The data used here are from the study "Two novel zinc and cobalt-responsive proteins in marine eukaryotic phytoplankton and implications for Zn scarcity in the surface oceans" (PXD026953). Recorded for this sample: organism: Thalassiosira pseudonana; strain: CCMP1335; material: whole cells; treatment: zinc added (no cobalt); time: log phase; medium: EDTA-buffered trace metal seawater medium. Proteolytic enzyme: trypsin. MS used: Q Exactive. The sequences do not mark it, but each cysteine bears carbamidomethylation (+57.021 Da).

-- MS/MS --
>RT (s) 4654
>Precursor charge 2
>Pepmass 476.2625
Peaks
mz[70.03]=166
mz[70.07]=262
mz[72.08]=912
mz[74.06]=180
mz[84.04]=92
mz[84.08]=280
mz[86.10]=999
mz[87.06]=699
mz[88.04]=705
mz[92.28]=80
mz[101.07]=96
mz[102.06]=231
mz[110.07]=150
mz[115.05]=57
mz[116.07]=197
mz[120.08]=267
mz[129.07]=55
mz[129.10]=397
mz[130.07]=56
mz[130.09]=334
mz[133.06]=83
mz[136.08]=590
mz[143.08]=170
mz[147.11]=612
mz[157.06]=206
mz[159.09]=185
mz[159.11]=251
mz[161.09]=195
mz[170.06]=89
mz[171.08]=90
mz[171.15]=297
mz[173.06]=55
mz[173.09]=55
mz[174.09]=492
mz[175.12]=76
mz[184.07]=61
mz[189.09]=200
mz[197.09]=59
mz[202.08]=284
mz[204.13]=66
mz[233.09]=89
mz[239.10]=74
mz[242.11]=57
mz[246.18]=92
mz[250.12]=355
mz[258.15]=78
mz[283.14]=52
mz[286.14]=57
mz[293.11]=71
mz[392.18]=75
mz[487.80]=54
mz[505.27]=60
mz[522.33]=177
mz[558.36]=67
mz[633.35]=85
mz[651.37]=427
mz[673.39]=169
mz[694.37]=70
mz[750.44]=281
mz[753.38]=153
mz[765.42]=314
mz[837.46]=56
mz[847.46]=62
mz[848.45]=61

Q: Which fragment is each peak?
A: 72.08: imm. V | 84.04: imm. E-H2O | 84.08: imm. K-NH3 | 86.10: imm. L/I | 87.06: a1 | 102.06: imm. E | 129.10: y1-H2O | 130.09: y1-NH3 | 136.08: imm. Y | 147.11: y1 | 174.09: a2 | 184.07: b2-H2O | 202.08: b2 | 246.18: y2 | 283.14: b3-H2O | 293.11: internal-EY | 392.18: internal-VEY | 505.27: internal-VEYL | 522.33: y4 | 633.35: y5-H2O | 651.37: y5 | 750.44: y6 | 837.46: y7

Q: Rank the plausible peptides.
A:
1) NSVEYLVK | 99%

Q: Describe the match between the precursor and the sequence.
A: Theoretical m/z 476.2609; mass error +3.3 ppm.